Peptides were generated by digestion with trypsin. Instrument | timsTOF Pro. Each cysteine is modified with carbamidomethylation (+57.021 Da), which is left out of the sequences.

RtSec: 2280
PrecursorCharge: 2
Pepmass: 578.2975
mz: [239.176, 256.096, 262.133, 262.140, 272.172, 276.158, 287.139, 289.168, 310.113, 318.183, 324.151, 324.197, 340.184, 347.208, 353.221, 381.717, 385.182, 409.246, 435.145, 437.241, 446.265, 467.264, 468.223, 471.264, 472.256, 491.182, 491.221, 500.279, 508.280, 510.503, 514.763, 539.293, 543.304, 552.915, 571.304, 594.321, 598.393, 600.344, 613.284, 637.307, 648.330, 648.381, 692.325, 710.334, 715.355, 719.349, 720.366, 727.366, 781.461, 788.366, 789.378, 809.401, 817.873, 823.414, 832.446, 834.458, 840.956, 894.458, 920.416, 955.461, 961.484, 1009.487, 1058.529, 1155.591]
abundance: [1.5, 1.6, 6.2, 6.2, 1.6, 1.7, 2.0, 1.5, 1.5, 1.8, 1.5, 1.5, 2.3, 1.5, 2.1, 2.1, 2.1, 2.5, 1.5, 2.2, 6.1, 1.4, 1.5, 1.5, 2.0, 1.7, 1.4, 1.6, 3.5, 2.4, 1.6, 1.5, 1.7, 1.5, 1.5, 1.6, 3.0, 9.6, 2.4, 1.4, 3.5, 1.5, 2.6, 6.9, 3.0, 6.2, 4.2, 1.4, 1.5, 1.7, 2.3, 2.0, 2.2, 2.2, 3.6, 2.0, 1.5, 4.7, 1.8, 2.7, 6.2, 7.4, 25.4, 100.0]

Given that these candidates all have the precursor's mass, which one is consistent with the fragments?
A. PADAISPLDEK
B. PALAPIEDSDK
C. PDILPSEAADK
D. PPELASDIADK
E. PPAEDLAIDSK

The answer is D, PPELASDIADK. The b and y ion matches total 3 for A, 5 for B, 6 for C, 14 for D and 3 for E.

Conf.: confident
Peak labels: {"parent": 1155.591, "y10": 1058.529, "b10": 1009.487, "b7": 710.334, "y2": 262.140, "y7": 719.349, "y9": 961.484, "y4": 446.265, "b9": 894.458, "y8": 832.446, "b5": 508.280, "y6": 648.330, "b7-H2O": 692.325, "a4": 409.246, "internal-PELASD": 613.284, "internal-PEL": 340.184, "b4": 437.241, "b8": 823.414, "b3": 324.151}